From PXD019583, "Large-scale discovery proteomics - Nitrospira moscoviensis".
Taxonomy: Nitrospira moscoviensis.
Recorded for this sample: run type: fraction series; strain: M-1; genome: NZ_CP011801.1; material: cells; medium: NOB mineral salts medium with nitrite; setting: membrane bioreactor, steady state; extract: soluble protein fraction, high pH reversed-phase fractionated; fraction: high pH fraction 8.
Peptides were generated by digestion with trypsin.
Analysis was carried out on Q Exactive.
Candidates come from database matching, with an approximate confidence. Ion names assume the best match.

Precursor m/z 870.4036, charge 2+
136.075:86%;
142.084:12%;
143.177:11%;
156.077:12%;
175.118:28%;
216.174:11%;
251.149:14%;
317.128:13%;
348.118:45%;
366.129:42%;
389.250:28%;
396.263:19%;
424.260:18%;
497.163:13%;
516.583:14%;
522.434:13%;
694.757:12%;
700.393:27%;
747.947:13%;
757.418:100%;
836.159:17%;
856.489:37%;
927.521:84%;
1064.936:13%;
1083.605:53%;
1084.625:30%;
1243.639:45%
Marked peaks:
  136.075 imm. Y
  175.118 y1+
  317.128 C(cam)GV internal
  348.118 b3-H2O+
  366.129 b3+
  389.250 y3+
  497.163 b4+
  700.393 y6+
  757.418 y7+
  856.489 y8+
  927.521 y9+
  1083.605 y11+
  1243.639 y12+
What it could be: {"DSYMC(cam)GVAVGPVDLTR": "99%"}
Modified residues: carbamidomethylation on C5; Formula: C73H118N20O25S2; Error: -5.3 ppm; Cleavages seen: 9 of 15; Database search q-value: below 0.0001; Observed mass: 1738.793 Da